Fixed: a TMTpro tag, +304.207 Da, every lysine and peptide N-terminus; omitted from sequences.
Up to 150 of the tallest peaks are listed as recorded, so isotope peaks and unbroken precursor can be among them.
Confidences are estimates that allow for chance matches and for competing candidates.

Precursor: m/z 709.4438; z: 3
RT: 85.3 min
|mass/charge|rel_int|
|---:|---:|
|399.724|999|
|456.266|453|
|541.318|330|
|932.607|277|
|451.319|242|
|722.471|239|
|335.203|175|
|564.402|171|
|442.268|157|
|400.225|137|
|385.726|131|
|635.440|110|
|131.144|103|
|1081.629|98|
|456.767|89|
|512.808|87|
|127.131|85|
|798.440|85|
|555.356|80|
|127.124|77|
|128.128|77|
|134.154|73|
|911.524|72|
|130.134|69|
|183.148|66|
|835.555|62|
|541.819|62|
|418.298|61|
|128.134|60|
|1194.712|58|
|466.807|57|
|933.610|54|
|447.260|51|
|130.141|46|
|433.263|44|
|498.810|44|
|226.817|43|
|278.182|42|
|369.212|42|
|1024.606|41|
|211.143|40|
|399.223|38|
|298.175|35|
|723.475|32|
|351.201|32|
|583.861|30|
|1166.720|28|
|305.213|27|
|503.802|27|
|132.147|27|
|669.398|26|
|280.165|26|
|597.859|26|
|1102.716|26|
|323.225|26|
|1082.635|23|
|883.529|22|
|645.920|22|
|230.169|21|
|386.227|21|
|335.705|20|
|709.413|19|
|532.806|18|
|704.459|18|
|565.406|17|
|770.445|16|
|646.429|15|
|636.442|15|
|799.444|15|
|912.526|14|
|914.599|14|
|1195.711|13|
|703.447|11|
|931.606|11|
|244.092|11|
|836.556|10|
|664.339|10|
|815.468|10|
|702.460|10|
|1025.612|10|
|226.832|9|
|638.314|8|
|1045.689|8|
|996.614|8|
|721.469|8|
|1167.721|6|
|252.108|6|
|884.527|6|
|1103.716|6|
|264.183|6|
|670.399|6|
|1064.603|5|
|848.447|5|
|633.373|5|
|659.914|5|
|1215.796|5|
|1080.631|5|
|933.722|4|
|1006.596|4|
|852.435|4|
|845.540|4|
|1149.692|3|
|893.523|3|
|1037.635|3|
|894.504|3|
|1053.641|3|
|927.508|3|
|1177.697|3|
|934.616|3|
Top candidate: IHNELIGLPLSALK
Certainty: near certain, 99%
Modified residues: only the fixed ones; Calculated mass: 2125.3120 Da; Explained intensity: 88%; Bonds covered: 13 of 13
Peak identities: b4++ 399.724, b5++ 456.266, b7++ 541.318, y6 932.607, y1 451.319, y4 722.471, b3++ 335.203, y2 564.402, b4++ iso1 400.225, y3 635.440, reporter 131.144, b7 1081.629, b5++ iso1 456.767, b6++ 512.808, reporter 127.131, b4 798.440, b2 555.356, reporter 127.124, reporter 128.128, reporter 134.154, b5 911.524, reporter 130.134, internal LP-CO 183.148, y5 835.555, b7++ iso1 541.819, b1 418.298, reporter 128.134, b8 1194.712, y6++ 466.807, y6 iso1 933.610, b5-H2O++ 447.260, reporter 130.141, b2++ 278.182, internal PLSA 369.212, b6 1024.606, internal LP 211.143, internal PLS 298.175, y4 iso1 723.475, a8 1166.720, tag ion 305.213, b6-H2O++ 503.802, reporter 132.147, b3 669.398, internal PLS-H2O 280.165, b8++ 597.859, y8 1102.716, b7 iso1 1082.635, a5 883.529, b3++ iso1 335.705, b7-NH3++ 532.806, y4-H2O 704.459, y2 iso1 565.406, a4 770.445, y3 iso1 636.442, b4 iso1 799.444, b5 iso1 912.526, y6-H2O 914.599, b8 iso1 1195.711, internal NE 244.092, y5 iso1 836.556, b6 iso1 1025.612, y7 1045.689, a6 996.614, a8 iso1 1167.721, internal HN 252.108, a5 iso1 884.527, y8 iso1 1103.716, b3 iso1 670.399, b7-NH3 1064.603, y9 1215.796, b6-H2O 1006.596, b5-NH3 894.504, a7 1053.641, b8-NH3 1177.697, y6 iso2 934.616

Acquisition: Proteolysis was carried out with trypsin. Analysis was carried out on Orbitrap Fusion Lumos.